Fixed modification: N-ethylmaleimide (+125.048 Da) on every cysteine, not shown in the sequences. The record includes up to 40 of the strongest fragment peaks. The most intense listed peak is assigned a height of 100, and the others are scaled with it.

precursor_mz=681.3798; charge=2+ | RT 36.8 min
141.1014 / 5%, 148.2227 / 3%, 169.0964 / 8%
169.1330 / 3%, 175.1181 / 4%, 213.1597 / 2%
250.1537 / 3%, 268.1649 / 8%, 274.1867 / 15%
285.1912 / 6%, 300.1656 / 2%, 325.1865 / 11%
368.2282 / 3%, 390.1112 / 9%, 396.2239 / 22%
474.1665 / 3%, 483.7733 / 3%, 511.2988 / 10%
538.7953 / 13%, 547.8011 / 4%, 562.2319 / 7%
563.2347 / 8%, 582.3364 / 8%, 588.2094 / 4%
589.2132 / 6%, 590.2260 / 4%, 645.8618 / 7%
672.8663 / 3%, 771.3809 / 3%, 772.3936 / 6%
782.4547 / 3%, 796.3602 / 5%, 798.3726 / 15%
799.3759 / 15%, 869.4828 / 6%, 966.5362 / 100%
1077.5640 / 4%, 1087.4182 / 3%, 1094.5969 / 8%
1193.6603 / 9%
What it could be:
  APVQPSTVAPAAPR 99%
PTMs: none
Molecular formula: C60H100N18O18
Intensity explained: 67%
Cleavages seen: 9 of 13
Taxon: Rhodotorula toruloides
Measured neutral mass: 1360.745 Da
Order taken from the database: T7-V8, P10-P13
Ion assignments: a2 at 141.10, b2 at 169.10, y1 at 175.12, b3-H2O at 250.15, b3 at 268.16, internal PVQ at 325.19, a4 at 368.23, b4 at 396.22, y10^2 at 483.77, y5 at 511.30, y11-H2O^2 at 538.80, y11^2 at 547.80, y6 at 582.34, y13^2 at 645.86, p-NH3^2 at 672.87, y8 at 782.45, y9 at 869.48, y10 at 966.54, y11-NH3 at 1077.56, y11 at 1094.60, y12 at 1193.66

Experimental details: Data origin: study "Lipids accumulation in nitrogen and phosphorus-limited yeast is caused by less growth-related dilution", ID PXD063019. Species listed for the study: Yarrowia lipolytica and Rhodotorula toruloides. Sample details: strain: IFO0880; material: cells; method: label-free data-dependent acquisition, Orbitrap Fusion Lumos. Protein digestion was performed with trypsin. Dissociation method: HCD.